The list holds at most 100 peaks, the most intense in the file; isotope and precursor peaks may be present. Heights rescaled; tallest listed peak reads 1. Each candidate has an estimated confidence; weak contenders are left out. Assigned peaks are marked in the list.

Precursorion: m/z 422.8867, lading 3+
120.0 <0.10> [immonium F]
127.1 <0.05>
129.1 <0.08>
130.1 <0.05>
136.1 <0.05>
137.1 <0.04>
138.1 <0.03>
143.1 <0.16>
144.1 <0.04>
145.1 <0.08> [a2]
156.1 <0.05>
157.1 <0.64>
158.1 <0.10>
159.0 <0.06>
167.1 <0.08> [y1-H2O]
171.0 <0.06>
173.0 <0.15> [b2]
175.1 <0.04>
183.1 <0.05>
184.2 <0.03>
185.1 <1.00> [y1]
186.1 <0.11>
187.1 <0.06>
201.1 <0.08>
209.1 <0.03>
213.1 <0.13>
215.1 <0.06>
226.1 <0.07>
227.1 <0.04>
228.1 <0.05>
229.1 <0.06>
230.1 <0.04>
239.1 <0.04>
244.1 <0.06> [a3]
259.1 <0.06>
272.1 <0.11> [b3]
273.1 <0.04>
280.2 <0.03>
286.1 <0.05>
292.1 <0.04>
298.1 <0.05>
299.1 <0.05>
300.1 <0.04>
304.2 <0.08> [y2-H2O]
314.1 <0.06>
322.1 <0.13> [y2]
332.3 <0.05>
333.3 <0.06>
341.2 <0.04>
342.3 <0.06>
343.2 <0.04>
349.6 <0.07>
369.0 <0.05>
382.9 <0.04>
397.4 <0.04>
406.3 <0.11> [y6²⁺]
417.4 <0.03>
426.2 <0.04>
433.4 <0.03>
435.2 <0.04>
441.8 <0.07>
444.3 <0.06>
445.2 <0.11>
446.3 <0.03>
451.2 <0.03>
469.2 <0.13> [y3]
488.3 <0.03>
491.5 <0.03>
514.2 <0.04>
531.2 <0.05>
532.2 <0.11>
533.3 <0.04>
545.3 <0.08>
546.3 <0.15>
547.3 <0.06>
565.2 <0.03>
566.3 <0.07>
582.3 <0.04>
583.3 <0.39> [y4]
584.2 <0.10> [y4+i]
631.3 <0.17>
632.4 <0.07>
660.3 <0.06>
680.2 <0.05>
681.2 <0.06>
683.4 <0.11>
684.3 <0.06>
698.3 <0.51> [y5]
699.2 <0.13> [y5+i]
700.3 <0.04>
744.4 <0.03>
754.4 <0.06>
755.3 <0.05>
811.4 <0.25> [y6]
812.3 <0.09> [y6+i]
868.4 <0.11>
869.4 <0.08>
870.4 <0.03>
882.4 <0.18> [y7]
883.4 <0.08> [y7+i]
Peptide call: DGVLALDNFHR(+10.01) (0.99)
Molecular formula: C49[13C]6H85N13[15N]4O17
Precursor mass error: -0.7 ppm
Matched intensity: 41%
Order not shown by the fragments: D1-G2

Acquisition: Sampled organism(s): Homo sapiens. The mass spectrometer used for acquisition was Orbitrap Fusion. Fragment masses are of low resolution, good to about 0.5 m/z.